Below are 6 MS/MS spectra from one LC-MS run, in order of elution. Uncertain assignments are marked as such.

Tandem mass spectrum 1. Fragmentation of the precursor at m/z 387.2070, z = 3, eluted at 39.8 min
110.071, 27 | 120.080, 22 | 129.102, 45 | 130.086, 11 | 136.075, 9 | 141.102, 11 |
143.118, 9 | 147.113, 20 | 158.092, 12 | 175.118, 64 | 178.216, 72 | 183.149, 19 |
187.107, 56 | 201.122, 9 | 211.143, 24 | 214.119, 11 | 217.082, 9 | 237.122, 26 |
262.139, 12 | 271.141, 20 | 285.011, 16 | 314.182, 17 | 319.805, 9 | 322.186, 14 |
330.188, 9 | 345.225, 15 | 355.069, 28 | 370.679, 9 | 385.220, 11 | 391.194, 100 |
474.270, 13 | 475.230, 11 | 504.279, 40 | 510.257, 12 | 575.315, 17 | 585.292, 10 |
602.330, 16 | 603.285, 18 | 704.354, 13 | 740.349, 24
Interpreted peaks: 175.118 (y1 +R), 391.194 (y3 +SE), 504.279 (y4 +L), 575.315 (y5 +A), 704.354 (y6 +E), 214.119 (b3 +GGV), 585.292 (b5 +K(+114.04)E), 385.220 (b7²⁺ +AL), 158.092 (y1-NH3)
Putative IDs:
1) GGVK(+114.04)EALSER	almost certain
Monoisotopic mass: 1158.5993 Da

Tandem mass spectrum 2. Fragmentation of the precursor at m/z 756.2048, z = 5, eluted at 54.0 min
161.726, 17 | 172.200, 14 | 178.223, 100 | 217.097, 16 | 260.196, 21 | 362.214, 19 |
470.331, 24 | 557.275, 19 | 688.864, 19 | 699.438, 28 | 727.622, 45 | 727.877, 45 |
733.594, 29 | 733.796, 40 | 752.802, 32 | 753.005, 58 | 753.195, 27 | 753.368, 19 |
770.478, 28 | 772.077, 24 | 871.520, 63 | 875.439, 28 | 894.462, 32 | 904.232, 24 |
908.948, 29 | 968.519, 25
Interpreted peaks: 260.196 (y2 +LK), 470.331 (y4 +PL), 699.438 (y6 +TQ), 770.478 (y7 +A), 871.520 (y8 +T), 875.439 (b8), 752.802 (precursor-NH3⁵⁺), 753.005 (precursor-NH3⁵⁺ 13C)
Putative IDs:
1) KSDLDTSKPLSEKPITHKVEEEDGK(+114.04)TATQPLLK	about even
2) KSDLDTSKPLSEKPITHK(+114.04)VEEEDGKTATQPLLK	less likely
3) KSDLDTSKPLSEK(+114.04)PITHKVEEEDGKTATQPLLK	less likely
Localization is not certain.

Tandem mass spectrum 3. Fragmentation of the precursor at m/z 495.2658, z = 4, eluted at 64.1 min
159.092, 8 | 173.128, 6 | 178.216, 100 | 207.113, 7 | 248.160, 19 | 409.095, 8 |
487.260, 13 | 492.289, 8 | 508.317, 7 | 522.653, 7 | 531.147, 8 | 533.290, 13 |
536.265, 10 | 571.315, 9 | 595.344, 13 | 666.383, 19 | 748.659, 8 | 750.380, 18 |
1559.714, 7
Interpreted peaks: 248.160 (y2 +TK), 508.317 (y4 +FL), 595.344 (y5 +S), 666.383 (y6 +A), 536.265 (b8²⁺)
Putative IDs:
1) FNDK(+114.04)HITTLQASFLTK	highly likely
Monoisotopic mass: 1977.0320 Da

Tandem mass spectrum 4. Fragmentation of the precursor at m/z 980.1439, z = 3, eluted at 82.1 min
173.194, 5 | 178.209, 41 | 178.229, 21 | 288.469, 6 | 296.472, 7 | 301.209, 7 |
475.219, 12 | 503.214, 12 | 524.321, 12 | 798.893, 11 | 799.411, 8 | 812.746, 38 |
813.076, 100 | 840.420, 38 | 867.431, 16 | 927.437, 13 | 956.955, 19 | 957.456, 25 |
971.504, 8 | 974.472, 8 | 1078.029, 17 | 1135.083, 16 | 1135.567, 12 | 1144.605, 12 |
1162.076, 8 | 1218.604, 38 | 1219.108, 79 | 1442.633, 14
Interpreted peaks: 840.420 (y8), 927.437 (y9 +S), 1442.633 (y13), 956.955 (y18²⁺), 1078.029 (y19²⁺ +K(+114.04)), 1218.604 (y22²⁺ +PAL), 503.214 (b4), 475.219 (a4), 974.472 (precursor-NH3³⁺), 524.321 (internal PALK(+114.04)), 957.456 (y18²⁺ 13C), 1219.108 (y22²⁺ 13C)
Putative IDs:
1) (-17.03)-QDLYPALK(+114.04)GVNTVFHC(+57.02)ASPPPSSNNK	about even

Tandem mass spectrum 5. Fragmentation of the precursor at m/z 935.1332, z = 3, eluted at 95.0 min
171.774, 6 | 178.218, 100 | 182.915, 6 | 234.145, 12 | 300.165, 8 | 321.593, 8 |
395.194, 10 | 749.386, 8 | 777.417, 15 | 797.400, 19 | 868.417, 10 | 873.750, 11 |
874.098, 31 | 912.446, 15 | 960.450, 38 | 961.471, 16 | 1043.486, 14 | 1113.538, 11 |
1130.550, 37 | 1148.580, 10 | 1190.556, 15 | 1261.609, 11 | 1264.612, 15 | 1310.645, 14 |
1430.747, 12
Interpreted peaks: 234.145 (y2 +SK), 797.400 (y7), 960.450 (y8 +Y), 1130.550 (y10 +GI), 1148.580 (y20²⁺), 1261.609 (y22²⁺ +PE), 1113.538 (y10-NH3), 395.194 (internal APPE)
Putative IDs:
1) IAPPEAPVTGYMFGK(+114.04)GIYFADMVSK	highly likely
Monoisotopic mass: 2802.3761 Da

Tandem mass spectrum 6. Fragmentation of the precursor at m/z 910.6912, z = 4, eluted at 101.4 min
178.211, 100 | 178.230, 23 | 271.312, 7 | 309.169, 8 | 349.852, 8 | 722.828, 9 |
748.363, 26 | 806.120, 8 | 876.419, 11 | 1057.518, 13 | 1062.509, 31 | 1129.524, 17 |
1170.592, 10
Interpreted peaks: 748.363 (y7), 876.419 (y8 +Q), 1062.509 (y9 +W), 722.828 (b13²⁺)
Putative IDs:
1) DK(+114.04)DGKSPLDGAM(+15.99)VVAASSVQGFSTVWQGLEC(+57.02)AAK	less likely
2) DKDGK(+114.04)SPLDGAM(+15.99)VVAASSVQGFSTVWQGLEC(+57.02)AAK	less likely
Localization is not certain.

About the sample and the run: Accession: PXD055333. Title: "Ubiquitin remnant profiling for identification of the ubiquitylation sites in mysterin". Derived from Homo sapiens. Conditions of this sample: strain: HEK293T; material: cells; genotype: mysterin RZ finger mutant (H4509A) overexpression; extract: K-ε-GG ubiquitin remnant peptide enrichment. Digestion: trypsin. Setup: Orbitrap Fusion Lumos, HCD.